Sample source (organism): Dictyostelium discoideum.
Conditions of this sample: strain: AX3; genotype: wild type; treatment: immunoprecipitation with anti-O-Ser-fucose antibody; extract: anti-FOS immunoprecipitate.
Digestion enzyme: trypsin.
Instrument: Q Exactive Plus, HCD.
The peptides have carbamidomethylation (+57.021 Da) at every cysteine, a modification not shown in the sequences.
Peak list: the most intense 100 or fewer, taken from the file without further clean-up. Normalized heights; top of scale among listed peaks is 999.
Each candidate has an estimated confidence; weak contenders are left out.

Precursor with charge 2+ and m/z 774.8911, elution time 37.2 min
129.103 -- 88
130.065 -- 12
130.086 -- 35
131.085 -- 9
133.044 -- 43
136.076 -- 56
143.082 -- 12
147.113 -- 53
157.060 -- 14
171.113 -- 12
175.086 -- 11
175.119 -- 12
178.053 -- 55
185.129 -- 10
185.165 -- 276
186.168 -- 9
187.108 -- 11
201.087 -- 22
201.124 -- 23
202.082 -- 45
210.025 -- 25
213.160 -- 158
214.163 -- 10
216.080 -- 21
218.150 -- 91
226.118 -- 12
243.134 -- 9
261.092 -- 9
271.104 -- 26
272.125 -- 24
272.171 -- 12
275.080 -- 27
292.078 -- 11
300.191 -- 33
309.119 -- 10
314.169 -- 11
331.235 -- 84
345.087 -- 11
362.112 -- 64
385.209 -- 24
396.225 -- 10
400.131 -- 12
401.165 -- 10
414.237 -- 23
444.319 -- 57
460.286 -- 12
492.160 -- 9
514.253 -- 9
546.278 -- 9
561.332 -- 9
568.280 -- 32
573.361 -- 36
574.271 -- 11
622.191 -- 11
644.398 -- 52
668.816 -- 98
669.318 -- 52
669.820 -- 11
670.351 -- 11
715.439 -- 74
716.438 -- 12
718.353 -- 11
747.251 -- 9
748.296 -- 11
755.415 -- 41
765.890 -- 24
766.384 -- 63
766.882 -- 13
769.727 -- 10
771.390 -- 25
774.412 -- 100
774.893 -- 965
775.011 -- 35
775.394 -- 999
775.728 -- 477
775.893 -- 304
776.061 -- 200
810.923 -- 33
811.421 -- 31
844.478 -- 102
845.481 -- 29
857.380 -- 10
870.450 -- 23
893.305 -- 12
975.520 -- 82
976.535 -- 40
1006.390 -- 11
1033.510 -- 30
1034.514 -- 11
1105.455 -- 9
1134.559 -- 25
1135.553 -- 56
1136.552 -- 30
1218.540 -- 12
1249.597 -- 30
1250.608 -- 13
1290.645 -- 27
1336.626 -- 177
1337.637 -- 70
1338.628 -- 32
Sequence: IVSNCMEAAEILAK (0.99)
Molecular formula: C65H113N17O22S2
Monoisotopic mass: 1547.7688 Da
Error: -0.7 ppm
Backbone bonds with an ion: 13 of 13
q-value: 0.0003
Protein: Pyruvate dehydrogenase E1 component subunit beta, mitochondrial (pdhB, Q86HX0)
Taxon: Dictyostelium discoideum
Precursor neutral mass: 1547.768 Da
Marked peaks:
147.113,y1
218.150,y2
331.235,y3
444.319,y4
573.361,y5
644.398,y6
715.439,y7
844.478,y8
975.520,y9
1135.553,y10
568.280,y10^2+
1249.597,y11
1336.626,y12
668.816,y12^2+
718.353,y13^2+
213.160,b2
300.191,b3
414.237,b4
574.271,b5
1105.455,b10
1218.540,b11
129.103,y1-18
130.086,y1-17
201.124,y2-17
396.225,b4-18
185.165,a2
765.890,precursor-18^2+
766.384,precursor-17^2+
774.893,precursor^2+
143.082,internal AA
185.129,internal LA
187.108,internal VS
201.087,internal EA
202.082,internal SN
243.134,internal EI
261.092,internal ME
272.125,internal EAA
275.080,internal NC
292.078,internal CM
314.169,internal AEI
362.112,internal SNC
385.209,internal AAEI
401.165,internal EAAE
492.160,internal CMEA
133.044,immonium C(cam)
186.168,a2 13C
214.163,b2 13C
669.318,y12^2+ 13C
669.820,y12^2+ 13C2
716.438,y7 13C
766.882,precursor-17^2+ 13C
775.394,precursor^2+ 13C
775.893,precursor^2+ 13C2
845.481,y8 13C
1136.552,y10 13C
1250.608,y11 13C
1337.637,y12 13C